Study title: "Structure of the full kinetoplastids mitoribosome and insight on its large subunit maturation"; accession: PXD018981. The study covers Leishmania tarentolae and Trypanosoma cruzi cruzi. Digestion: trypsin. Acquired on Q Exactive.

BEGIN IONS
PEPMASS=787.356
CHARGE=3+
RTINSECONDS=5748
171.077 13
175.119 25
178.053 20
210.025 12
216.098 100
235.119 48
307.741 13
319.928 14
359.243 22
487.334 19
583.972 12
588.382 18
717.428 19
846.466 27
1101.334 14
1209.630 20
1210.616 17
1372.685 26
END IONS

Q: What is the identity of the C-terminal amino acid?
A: Arginine, written R.

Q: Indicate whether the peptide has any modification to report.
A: No, there is none to report.

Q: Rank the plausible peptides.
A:
* TNYDEPHMYTDFEETKAIR, probability 99%

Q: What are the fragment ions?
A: {"175.119": "y1", "216.098": "b2", "235.119": "int(PH)", "359.243": "y3", "487.334": "y4", "588.382": "y5", "717.428": "y6", "846.466": "y7", "1209.630": "y10", "1372.685": "y11"}

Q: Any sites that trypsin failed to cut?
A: The sequence shows 1: after K16.

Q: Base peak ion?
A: The peak at m/z 216.098 comes from b2, that is, the first 2 residues (TN), charge 1+.

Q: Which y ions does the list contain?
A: y1, y3, y4, y5, y6, y7, y10 and y11.

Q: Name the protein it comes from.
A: Uncharacterized protein (LtaPh_2824300, A0A640KLN4, Leishmania tarentolae), residues 148 to 166.